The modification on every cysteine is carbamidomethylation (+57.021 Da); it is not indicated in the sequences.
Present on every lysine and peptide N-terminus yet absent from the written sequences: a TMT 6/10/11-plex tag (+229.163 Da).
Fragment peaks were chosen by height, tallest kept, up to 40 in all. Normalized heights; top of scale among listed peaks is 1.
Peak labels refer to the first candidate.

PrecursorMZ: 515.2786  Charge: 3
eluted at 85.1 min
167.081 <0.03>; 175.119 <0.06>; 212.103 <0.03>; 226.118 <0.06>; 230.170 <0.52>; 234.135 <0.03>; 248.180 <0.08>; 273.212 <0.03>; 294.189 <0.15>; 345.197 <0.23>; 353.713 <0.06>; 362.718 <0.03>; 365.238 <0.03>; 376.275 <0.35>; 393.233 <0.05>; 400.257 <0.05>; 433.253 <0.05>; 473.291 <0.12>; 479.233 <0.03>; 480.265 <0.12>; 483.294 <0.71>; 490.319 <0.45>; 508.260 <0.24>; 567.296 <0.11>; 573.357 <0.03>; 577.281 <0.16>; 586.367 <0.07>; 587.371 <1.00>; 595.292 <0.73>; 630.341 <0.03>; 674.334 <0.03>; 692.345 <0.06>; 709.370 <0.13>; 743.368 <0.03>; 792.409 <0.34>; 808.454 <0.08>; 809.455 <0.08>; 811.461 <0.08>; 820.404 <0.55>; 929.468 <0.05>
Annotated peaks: y1+ +K 376.275, y2+ +N 490.319, y3+ +P 587.371, y3++ 294.189, y4++ +H 362.718, b1+ +D 345.197, b2+ +Y 508.260, b3+ +S 595.292, b4+ +P 692.345, b5+ +Q 820.404, b6++ +H 479.233, y2-NH3+ 473.291, b3-H2O+ 577.281, b4-H2O+ 674.334, a2+ 480.265, a3+ 567.296, a5+ 792.409, PN internal 212.103, PQ internal 226.118, whole tag 230.170
Best candidate: DYSPQHPNK (secure)
Modifications: only the fixed ones | Precursor mass error: -3.7 ppm | Share of listed intensity explained: 75% | Bonds covered: 8 of 8 | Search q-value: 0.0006 | Protein match: Olfactomedin-4 (OLFM4, Q6UX06) | Protein's organism: Homo sapiens | Neutral mass: 1542.814 Da | Stretches of unproven order: none

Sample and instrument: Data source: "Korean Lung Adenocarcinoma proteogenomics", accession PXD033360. Source organism: Homo sapiens. Experimental condition: material: lung tissue; clinical group: never-smoker lung adenocarcinoma without EGFR or ALK alteration; extract: tryptic peptides, high-pH reversed-phase fraction, global proteome; fraction: 9. Cleavage enzyme: trypsin. Measured on Q Exactive (HCD).